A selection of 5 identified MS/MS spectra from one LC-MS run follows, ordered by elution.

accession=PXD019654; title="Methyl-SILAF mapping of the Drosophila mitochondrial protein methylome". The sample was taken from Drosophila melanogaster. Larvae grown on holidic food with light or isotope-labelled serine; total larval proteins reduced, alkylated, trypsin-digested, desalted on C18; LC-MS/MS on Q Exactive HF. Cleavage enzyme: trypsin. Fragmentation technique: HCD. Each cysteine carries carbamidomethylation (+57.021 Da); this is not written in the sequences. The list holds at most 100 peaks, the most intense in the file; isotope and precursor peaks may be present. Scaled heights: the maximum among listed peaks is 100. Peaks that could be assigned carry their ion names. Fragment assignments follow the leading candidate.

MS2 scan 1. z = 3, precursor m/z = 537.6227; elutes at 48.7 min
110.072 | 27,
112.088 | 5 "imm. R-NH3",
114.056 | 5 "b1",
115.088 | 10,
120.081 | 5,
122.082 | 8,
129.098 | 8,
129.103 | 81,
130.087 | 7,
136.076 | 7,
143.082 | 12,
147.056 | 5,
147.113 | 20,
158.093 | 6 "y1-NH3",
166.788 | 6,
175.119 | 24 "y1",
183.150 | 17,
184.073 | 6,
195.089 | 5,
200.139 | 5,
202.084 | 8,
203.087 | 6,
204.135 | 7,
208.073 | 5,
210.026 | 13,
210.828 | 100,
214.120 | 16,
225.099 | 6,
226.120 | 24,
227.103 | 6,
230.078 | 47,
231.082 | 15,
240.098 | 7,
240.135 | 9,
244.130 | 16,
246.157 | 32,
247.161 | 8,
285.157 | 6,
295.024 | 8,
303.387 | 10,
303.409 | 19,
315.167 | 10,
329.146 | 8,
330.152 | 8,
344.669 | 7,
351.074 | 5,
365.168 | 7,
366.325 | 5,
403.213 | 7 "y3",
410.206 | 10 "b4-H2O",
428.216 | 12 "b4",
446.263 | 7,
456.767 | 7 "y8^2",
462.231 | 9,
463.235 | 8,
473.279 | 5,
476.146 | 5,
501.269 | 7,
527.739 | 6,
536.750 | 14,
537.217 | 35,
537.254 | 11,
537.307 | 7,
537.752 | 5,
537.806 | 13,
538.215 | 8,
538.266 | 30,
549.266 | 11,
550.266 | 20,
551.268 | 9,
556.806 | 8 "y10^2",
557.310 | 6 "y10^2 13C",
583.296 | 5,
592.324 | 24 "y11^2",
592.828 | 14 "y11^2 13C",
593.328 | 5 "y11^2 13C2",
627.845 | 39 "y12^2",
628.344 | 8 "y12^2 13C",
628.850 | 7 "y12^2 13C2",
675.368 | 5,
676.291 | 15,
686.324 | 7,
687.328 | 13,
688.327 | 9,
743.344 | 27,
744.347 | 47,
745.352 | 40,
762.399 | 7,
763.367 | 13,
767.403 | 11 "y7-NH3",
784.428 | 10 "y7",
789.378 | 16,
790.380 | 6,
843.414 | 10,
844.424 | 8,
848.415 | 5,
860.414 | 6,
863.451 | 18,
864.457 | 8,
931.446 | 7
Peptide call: (ac)-ADKAAAEKPAGRPMR
P(correct): 99%
Other contenders: nothing close

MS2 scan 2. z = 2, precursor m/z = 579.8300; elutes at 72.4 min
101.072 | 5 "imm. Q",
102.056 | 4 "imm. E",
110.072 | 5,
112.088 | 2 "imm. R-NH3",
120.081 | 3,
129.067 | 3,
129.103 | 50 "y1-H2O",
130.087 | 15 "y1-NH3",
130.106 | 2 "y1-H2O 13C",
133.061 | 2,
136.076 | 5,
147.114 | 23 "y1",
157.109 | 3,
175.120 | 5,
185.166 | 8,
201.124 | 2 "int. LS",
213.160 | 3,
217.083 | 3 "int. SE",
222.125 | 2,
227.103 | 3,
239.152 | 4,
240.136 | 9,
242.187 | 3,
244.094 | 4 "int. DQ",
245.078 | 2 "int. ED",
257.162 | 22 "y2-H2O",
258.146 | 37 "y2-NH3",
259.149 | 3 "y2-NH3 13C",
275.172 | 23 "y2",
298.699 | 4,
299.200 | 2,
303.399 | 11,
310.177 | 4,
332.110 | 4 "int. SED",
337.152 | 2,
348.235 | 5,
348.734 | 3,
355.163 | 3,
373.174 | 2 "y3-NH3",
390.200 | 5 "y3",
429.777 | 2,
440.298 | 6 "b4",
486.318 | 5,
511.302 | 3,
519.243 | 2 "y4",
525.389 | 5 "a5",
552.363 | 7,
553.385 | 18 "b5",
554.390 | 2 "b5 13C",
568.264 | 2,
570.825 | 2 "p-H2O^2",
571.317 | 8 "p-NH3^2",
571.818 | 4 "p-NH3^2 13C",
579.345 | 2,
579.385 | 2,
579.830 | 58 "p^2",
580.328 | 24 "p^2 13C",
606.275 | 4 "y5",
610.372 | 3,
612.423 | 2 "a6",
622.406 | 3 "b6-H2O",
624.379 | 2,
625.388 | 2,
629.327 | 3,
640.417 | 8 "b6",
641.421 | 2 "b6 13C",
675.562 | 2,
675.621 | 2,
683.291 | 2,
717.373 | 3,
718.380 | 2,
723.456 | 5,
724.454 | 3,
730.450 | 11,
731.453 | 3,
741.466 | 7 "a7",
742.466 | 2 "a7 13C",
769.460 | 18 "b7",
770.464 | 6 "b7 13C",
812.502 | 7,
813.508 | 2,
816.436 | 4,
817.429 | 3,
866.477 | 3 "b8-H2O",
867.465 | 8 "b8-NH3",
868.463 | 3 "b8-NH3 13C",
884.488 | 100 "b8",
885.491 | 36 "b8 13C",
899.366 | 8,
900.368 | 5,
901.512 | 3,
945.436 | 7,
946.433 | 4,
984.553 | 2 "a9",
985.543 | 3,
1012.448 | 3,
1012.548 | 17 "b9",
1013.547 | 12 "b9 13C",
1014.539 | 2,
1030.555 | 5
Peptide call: RLGLLSEDQK
P(correct): 99%
Other contenders: nothing close

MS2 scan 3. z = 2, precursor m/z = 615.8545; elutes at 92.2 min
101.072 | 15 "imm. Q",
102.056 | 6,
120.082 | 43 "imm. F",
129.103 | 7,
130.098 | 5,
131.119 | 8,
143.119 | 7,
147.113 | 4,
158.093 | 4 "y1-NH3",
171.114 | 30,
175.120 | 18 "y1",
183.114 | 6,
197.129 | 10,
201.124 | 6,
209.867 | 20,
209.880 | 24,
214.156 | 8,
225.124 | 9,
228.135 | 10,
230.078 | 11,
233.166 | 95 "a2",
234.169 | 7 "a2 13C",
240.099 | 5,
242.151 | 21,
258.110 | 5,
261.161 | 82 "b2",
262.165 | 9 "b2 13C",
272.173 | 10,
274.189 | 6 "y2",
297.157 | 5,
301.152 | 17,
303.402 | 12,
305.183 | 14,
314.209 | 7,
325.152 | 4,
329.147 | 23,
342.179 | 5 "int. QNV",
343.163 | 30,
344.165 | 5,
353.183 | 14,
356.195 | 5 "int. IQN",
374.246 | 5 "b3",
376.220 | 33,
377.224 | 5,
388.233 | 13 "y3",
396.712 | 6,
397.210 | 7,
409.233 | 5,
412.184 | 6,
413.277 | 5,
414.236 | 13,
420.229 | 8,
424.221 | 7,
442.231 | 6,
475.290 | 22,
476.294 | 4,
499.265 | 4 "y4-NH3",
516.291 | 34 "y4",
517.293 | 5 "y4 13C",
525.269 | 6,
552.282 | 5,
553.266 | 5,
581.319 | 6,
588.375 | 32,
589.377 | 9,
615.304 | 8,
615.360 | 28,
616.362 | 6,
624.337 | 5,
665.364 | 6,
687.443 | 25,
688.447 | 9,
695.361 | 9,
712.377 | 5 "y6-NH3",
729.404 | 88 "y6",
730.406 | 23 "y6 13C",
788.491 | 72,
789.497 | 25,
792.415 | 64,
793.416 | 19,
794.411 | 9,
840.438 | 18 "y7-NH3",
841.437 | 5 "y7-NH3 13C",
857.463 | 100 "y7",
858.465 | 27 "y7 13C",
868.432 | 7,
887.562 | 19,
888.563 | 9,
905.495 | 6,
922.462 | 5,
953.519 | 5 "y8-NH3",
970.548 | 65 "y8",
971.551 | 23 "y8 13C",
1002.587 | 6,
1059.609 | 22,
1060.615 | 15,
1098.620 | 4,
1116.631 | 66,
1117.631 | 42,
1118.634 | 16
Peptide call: LFIQNVQNVR
P(correct): 99%
Other contenders: nothing close
Probably co-isolated: QLQAELEQLPNATHPR (3+, m/z 615.66): b2 242.151, y2 272.173, y3 409.233, y5 581.319, y6 695.361, y7 792.415, y8 905.495

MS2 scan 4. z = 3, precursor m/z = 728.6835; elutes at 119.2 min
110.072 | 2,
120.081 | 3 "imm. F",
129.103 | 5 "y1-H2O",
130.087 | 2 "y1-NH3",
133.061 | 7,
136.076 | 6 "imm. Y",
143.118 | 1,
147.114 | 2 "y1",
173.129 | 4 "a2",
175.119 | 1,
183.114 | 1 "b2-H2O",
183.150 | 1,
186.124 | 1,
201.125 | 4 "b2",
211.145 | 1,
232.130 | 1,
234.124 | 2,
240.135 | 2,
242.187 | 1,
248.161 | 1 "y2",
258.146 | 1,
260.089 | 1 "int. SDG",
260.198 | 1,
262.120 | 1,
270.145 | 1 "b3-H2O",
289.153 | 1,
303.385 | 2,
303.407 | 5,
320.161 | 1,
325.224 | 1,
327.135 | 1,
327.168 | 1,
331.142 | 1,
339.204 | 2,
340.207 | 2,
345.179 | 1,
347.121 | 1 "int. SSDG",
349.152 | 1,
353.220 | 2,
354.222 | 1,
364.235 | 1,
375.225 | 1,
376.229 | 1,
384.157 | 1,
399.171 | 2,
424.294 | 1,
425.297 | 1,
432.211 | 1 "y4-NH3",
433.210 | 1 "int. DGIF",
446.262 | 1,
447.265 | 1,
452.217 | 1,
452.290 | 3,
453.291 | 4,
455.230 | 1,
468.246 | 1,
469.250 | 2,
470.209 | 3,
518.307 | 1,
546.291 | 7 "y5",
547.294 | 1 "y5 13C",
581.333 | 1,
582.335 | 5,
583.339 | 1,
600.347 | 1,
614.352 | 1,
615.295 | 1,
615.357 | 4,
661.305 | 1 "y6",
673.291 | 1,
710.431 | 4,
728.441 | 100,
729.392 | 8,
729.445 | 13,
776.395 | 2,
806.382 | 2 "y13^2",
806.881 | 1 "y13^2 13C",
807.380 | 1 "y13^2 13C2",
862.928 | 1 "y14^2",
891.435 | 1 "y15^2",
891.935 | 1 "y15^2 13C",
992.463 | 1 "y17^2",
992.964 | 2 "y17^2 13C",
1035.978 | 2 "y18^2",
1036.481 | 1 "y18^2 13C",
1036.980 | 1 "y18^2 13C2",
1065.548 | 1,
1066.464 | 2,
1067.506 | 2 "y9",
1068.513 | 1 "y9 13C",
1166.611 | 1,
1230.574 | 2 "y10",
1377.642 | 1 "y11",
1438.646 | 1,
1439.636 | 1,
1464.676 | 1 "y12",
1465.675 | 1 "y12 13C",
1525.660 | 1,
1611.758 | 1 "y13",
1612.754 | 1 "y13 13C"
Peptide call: ISSDGIFSFYSYRDPNSTK
P(correct): 99%
Other contenders: nothing close

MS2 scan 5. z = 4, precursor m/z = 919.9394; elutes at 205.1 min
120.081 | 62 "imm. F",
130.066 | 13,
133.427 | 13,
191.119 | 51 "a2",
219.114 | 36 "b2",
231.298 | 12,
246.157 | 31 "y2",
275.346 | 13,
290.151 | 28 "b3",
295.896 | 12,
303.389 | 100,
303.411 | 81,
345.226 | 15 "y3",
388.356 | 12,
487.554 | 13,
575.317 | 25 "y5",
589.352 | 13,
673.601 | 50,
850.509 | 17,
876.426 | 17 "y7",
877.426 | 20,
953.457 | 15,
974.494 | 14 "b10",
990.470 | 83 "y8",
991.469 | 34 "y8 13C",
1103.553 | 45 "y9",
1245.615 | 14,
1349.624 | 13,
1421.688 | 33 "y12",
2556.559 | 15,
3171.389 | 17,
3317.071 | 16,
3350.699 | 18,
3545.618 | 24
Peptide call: AFAAGADIKEMVGNTYSQCIQGNFLNDWTEVAR
P(correct): 90%
Other contenders: nothing close